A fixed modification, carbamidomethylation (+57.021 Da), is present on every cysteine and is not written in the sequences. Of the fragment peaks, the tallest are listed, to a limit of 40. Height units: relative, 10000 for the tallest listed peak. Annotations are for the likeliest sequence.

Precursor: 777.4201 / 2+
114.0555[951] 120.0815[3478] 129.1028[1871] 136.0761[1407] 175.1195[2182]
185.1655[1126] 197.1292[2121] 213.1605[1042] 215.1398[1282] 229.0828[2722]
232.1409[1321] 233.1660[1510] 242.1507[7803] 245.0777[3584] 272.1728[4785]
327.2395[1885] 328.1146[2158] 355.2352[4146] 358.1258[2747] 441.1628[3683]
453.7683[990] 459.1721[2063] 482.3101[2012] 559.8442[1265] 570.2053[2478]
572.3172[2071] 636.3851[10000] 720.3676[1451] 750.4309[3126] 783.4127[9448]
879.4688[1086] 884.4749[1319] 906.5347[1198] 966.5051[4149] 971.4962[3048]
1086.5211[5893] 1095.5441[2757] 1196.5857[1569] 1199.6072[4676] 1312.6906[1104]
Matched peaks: y1+ = 175.1195 | y2+ = 232.1409 | b3+ = 242.1507 | a4+ = 327.2395 | b4+ = 355.2352 | y6+ = 572.3172 | y8+ = 783.4127 | y10+ = 971.4962 | y11+ = 1086.5211 | y12+ = 1199.6072 | y13+ = 1312.6906
Best hit: AAVILDSTPNPGSVGR, near certain
PTMs: none
Elemental formula: C66H112N20O23
Calculated mass: 1552.8209 Da
Bond coverage: 8 of 15
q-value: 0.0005
Specificity: one end was not made by the enzyme
Residues whose order the peaks leave open: A1-V3, S7-T8, P9-N10, P11-V14

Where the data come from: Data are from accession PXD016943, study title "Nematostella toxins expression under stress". The biological material was derived from Nematostella vectensis. Sample conditions: material: whole polyps (3 females pooled); strain: North Carolina population; treatment: control (20 °C, normal conditions). Enzyme: trypsin. Peptides were fragmented with HCD and the spectra were recorded on Q Exactive.